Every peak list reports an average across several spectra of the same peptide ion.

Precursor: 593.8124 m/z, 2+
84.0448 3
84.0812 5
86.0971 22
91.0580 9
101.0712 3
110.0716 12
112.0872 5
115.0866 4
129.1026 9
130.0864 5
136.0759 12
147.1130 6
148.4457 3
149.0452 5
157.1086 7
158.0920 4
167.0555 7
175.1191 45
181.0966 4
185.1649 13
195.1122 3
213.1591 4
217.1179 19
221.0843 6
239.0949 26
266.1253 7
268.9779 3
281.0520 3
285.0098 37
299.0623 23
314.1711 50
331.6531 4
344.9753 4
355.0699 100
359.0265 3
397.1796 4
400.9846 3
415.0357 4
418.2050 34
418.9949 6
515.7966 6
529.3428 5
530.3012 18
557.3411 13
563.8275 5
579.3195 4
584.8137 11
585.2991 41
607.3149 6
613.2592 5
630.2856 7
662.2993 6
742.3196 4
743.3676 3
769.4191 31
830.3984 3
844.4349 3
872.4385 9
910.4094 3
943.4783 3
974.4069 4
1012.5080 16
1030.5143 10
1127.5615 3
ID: RSISIPDQDR
Certainty: high
Theoretical neutral mass: 1185.6102 Da
Labelled peaks:
84.0448  immonium Q-NH3
86.0971  immonium L/I
101.0712  immonium Q
112.0872  immonium R-NH3
157.1086  y1-H2O
158.0920  y1-NH3
175.1191  y1
418.2050  y3
529.3428  a5
557.3411  b5
584.8137  parent-H2O²⁺
585.2991  parent-NH3²⁺
613.2592  y5-NH3
630.2856  y5
743.3676  y6
769.4191  b7
830.3984  y7
943.4783  y8
1012.5080  b9
1030.5143  y9

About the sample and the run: Species sampled: Escherichia coli. Fragmentation used: HCD.